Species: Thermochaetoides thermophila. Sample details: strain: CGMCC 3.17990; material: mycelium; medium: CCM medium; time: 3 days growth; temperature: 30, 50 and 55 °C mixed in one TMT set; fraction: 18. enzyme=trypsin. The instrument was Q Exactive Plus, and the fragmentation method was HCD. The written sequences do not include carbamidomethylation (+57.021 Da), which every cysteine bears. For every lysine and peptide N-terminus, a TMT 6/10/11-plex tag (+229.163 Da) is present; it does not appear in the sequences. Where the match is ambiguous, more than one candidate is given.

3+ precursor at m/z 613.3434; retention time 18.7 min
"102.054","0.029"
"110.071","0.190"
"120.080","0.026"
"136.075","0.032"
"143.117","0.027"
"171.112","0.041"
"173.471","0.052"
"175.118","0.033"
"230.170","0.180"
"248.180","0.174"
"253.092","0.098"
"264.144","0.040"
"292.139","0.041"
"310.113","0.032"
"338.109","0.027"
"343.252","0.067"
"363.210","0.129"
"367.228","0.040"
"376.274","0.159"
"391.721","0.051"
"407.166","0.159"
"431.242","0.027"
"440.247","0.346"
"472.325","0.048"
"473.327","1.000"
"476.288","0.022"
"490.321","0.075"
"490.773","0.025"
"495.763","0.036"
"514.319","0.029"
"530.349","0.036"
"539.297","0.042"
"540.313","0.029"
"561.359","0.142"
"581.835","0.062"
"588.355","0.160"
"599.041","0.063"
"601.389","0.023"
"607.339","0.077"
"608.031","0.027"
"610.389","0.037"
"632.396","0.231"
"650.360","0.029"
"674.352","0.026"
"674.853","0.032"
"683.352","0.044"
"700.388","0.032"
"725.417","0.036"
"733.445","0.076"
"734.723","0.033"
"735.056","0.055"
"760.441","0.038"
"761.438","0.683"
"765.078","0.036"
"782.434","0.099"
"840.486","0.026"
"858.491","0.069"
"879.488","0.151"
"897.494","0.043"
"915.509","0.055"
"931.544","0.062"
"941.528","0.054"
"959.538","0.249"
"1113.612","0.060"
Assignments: y1 +K = 376.274 | y2 +P = 473.327 | y3 +D = 588.355 | y4 +H = 725.417 | y4++ = 363.210 | y5 +G = 782.434 | y5++ = 391.721 | y6 +P = 879.488 | y6++ = 440.247 | y7++ +T = 490.773 | y8++ +P = 539.297 | y11++ +AAE = 674.853 | b1 +L = 343.252 | b2 +F = 490.321 | b3 +A = 561.359 | b4 +A = 632.396 | b5 +E = 761.438 | b6 +P = 858.491 | b7 +T = 959.538 | b9 +PG = 1113.612 | b11++ +HD = 683.352 | y6-H2O++ = 431.242 | b6-H2O = 840.486 | b7-H2O = 941.528 | b11-H2O++ = 674.352 | a5 = 733.445 | a7 = 931.544 | precursor-H2O+++ = 607.339 | internal HD = 253.092 | internal PGH = 292.139 | internal GHD = 310.113 | internal PGHD = 407.166 | immonium E = 102.054 | immonium H = 110.071 | immonium F = 120.080 | tag ion = 230.170
ID: LFAAEPTPGHDPK [very strong, 99%]
Molecular formula: C79[13C]8H134N18[15N]2O23
Calculated mass: 1837.0140 Da
Precursor error: -3.0 ppm
Share of listed intensity explained: 81%
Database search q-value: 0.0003
Protein: non-specific serine/threonine protein kinase (CTHT_0031400, G0S4L2)
Observed mass: 1837.008 Da
Residues whose order the peaks leave open: none